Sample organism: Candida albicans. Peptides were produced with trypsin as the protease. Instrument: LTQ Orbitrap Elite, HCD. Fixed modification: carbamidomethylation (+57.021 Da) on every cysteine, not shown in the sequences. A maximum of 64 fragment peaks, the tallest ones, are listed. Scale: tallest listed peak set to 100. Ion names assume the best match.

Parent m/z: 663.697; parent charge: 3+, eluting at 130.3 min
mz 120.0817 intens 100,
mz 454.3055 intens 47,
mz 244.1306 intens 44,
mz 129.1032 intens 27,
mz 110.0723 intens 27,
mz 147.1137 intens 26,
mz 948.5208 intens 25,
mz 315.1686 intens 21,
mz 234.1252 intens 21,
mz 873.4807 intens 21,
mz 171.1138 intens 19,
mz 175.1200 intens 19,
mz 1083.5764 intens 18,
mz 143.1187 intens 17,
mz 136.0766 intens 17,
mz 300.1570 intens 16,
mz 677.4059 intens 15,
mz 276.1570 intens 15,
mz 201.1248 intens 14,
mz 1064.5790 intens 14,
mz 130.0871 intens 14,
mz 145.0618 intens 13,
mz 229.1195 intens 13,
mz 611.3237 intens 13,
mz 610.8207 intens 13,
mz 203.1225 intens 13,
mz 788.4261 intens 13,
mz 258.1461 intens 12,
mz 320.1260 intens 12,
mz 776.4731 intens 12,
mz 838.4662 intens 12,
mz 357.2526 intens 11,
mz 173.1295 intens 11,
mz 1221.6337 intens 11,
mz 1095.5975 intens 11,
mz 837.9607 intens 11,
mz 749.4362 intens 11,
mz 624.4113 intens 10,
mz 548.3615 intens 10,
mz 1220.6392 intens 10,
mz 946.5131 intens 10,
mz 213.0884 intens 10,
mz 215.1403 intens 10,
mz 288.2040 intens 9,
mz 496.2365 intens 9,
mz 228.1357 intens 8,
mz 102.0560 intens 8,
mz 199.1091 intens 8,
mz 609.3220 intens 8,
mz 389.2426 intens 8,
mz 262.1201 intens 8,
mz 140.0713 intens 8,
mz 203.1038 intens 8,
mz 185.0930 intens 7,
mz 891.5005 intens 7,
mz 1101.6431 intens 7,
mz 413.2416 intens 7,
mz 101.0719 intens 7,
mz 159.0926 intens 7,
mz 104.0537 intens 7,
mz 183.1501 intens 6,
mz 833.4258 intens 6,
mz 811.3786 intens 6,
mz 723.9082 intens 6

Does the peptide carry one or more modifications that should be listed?
None.

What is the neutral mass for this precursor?
Taking the proton mass 1.00728 off the m/z and then multiplying by 3 gives 1988.069 Da.

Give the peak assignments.
147.11 = y1, 276.16 = y2, 389.24 = y3, 833.43 = y7, 946.51 = y8, 1083.58 = y9, 1220.64 = y10, 610.82 = y10^2, 723.91 = y12^2, 788.43 = y13^2, 837.96 = y14^2, 873.48 = y15^2, 145.06 = b2, 244.13 = b3, 315.17 = b4, 129.10 = y1-H2O, 130.09 = y1-NH3, 258.15 = y2-H2O, 228.14 = internal-GVA, 300.16 = internal-AVE, 413.24 = internal-AVEI, 102.06 = immonium E, 110.07 = immonium H, 611.32 = y10^2 13C, 838.47 = y14^2 13C, 1221.63 = y10 13C

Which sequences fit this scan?
SGVAVEIIHHLDDTLLEK (confident)
Probably co-isolated: ETFGDVEFILR, 2+, precursor 663.34. Ions: 175.12 = y1, 288.20 = y2, 548.36 = y4, 677.41 = y5, 776.47 = y6, 891.50 = y7, 948.52 = y8, 1095.60 = y9